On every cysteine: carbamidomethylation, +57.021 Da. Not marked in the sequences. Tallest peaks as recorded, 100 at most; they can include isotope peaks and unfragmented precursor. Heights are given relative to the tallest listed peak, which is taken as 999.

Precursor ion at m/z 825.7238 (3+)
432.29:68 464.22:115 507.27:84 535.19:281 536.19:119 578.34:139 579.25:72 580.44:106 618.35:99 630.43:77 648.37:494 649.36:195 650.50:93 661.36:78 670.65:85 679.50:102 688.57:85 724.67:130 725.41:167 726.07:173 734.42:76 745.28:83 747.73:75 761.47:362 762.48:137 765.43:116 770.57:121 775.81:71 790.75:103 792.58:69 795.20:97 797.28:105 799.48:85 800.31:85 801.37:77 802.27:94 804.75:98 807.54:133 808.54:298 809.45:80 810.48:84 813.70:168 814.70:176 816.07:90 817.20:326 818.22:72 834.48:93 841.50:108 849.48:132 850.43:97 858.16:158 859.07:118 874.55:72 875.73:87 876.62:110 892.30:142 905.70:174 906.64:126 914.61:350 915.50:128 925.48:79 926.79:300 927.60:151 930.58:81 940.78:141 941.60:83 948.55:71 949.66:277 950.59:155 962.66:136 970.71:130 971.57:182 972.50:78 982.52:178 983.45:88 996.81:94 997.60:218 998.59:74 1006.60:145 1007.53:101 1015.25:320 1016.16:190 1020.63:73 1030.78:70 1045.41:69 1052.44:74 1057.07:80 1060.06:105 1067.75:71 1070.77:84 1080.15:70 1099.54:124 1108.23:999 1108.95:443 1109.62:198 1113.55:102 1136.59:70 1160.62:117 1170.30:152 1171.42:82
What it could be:
1. FLGEMDEDYDKSGNLLLATMGR (99%)
Monoisotopic mass: 2474.1458 Da
Precursor error: +1.5 ppm
Explained intensity: 31%
Bond coverage: 12 of 21
Precursor neutral mass: 2474.150 Da
Peak labels: 464.22 y4, 535.19 y5, 536.19 y5 iso1, 578.34 b5, 630.43 y6-H2O, 648.37 y6, 649.36 y6 iso1, 688.57 y13²⁺, 761.47 y7, 762.48 y7 iso1, 858.16 b15²⁺, 874.55 y8, 892.30 y16²⁺, 914.61 b16²⁺, 949.66 y17²⁺, 1015.25 y18²⁺, 1045.41 y10, 1057.07 b19²⁺, 1108.23 y20²⁺

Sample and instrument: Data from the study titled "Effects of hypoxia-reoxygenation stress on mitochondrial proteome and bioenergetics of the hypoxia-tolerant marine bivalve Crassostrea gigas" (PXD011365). Material from Magallana gigas was analysed. Sample details: material: gill mitochondria; extract: phosphoprotein-enriched mitochondrial proteins. The proteins underwent trypsin digestion. The fragment scans are low resolution (about ±0.5 m/z).